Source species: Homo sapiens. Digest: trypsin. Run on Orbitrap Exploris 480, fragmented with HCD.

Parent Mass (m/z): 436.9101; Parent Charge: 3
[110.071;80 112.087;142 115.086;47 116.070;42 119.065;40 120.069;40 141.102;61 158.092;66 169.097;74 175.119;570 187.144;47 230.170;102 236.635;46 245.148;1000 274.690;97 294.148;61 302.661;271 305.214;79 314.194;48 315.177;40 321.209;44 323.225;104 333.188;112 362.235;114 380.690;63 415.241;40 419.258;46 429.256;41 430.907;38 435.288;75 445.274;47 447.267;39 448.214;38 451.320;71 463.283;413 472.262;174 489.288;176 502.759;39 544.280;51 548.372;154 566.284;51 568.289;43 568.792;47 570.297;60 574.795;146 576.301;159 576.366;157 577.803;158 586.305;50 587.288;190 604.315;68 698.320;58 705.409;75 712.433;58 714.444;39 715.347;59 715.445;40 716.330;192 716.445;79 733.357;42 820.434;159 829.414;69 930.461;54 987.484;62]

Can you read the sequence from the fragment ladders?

The precursor has m/z 436.9101 and charge 3+, which gives a neutral mass of 1307.708 Da.

From the C-terminus, the y series, with water plus one proton (19.018) as its origin:
y1 175.119: +156.101 = R
y ion 489.288: +314.169 = residues left unassigned
y ion 604.315: +115.027 = D
y ion 733.357: +129.042 = maybe E
The gap from the last y ion to the whole peptide (MH+) is 575.36, which corresponds to residues left unassigned

For the b series, read from the N-terminus and start from a proton (1.007):
b1 362.235: +361.228 = G with the terminal +304.21
b2 463.283: +101.048 = T
b3 576.366: +113.083 = L/I
b4 705.409: +129.043 = maybe E
b5 820.434: +115.025 = D

Result: [TMTpro]-GTL<gap 129.043>D<gap 314.169>R, incomplete where a mass is shown. L stands for leucine or isoleucine, which have the same mass.

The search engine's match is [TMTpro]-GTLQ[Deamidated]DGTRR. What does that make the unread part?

The gap of 129.043 is Q[Deamidated], calculated 129.043.
The gap of 314.169 is GTR, calculated 314.170.
Total: 1307.712 Da calculated, 1307.708 Da from the precursor.

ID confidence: 0.99
Marked peaks:
175.119 → y1+
489.288 → y4+
245.148 → y4++
604.315 → y5+
302.661 → y5++
733.357 → y6+
362.235 → b1+
463.283 → b2+
576.366 → b3+
705.409 → b4+
820.434 → b5+
158.092 → y1-NH3+
314.194 → y2-NH3+
415.241 → y3-NH3+
472.262 → y4-NH3+
236.635 → y4-NH3++
586.305 → y5-H2O+
587.288 → y5-NH3+
294.148 → y5-NH3++
715.347 → y6-H2O+
716.330 → y6-NH3+
829.414 → y7-NH3+
930.461 → y8-NH3+
445.274 → b2-H2O+
435.288 → a2+
548.372 → a3+
430.907 → prec-H2O+++
315.177 → internal GTR
112.087 → imm R-NH3
305.214 → intact tag